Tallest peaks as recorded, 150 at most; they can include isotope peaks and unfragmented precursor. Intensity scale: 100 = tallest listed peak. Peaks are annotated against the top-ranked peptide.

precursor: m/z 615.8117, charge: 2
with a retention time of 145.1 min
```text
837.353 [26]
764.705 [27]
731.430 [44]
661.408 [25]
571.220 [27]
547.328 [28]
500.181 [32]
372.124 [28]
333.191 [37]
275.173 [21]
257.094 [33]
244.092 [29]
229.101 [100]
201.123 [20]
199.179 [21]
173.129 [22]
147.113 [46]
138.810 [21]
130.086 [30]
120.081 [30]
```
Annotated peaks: 147.113 is y1 +K; 333.191 is y2 +W; 547.328 is y4 +TL; 257.094 is b2 +C(+39.99)L; 372.124 is b3 +D; 500.181 is b4 +Q; 571.220 is b5 +A; 130.086 is y1-NH3; 229.101 is a2; 244.092 is int. DQ
Matches:
1) C(+39.99)LDQALTLWK (75%)
Neutral mass: 1229.609 Da

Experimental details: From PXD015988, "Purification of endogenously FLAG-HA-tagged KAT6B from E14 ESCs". The sample was obtained from Mus musculus. Sample conditions: strain: E14 embryonic stem cells; material: nuclear extract; genotype: endogenous N-terminal FLAG-HA-tagged Kat6b; treatment: FLAG affinity purification, bait KAT6B; extract: anti-FLAG pull-down eluate, in-gel trypsin digest. Peptides were generated by digestion with trypsin. The fragmentation method was HCD, and the measurements were made on Orbitrap Fusion Lumos.